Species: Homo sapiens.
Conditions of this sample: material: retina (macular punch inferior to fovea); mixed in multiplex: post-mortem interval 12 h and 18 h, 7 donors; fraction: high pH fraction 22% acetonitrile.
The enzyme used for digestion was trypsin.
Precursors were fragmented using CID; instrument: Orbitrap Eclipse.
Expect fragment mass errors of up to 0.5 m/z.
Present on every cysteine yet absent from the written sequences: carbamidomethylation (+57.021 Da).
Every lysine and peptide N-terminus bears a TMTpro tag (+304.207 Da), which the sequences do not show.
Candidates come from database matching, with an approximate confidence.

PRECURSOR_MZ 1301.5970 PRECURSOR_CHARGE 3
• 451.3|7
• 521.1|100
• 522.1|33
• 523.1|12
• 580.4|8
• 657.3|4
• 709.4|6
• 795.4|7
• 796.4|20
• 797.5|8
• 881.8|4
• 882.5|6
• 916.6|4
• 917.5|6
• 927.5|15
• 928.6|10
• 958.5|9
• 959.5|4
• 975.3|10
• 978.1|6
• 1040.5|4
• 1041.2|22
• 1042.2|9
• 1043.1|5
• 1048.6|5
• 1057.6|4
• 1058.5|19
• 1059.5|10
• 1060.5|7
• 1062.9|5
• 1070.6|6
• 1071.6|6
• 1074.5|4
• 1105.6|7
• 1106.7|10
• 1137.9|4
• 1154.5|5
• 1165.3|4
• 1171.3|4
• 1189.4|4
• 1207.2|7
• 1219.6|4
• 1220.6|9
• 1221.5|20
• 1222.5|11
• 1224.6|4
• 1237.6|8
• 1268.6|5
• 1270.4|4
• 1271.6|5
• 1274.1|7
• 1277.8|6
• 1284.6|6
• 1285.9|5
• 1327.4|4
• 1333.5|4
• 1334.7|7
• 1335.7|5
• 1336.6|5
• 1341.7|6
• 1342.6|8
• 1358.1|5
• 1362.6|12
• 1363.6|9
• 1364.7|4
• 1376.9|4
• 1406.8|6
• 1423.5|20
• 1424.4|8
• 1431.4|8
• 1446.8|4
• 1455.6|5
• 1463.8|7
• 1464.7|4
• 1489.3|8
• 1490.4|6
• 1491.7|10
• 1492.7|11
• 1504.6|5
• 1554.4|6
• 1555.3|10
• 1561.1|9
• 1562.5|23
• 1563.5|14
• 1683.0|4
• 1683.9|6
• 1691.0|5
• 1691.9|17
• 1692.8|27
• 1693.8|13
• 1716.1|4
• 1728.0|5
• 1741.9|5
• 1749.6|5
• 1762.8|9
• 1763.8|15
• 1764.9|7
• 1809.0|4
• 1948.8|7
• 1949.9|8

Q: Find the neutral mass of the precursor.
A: By the relation M = (m/z − 1.00728) × 3, M is 3901.769 Da.

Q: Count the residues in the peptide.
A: It has 27 residues.

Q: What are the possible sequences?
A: {"AQQYYFDAAEAEAWM[Oxidation]SEQELYMMSEEK": "confident"}

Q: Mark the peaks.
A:
451.3  y1
580.4  y2
709.4  y3
795.4  b4
796.4  y4
797.5  y4 isotope
927.5  y5
928.6  y5 isotope
958.5  b5
959.5  b5 isotope
975.3  b14^2
978.1  y13^2
1040.5  y6-H2O
1048.6  b15^2
1058.5  y6
1059.5  y6 isotope
1105.6  b6
1106.7  y15^2
1220.6  b7
1221.5  y7
1222.5  y7 isotope
1334.7  y8
1335.7  y8 isotope
1341.7  b20^2
1362.6  b9
1363.6  b9 isotope
1423.5  b21^2
1491.7  b10
1492.7  b10 isotope
1691.9  b12
1762.8  b13

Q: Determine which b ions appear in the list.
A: b4, b5, b6, b7, b9, b10, b12, b13, b14, b15, b20 and b21.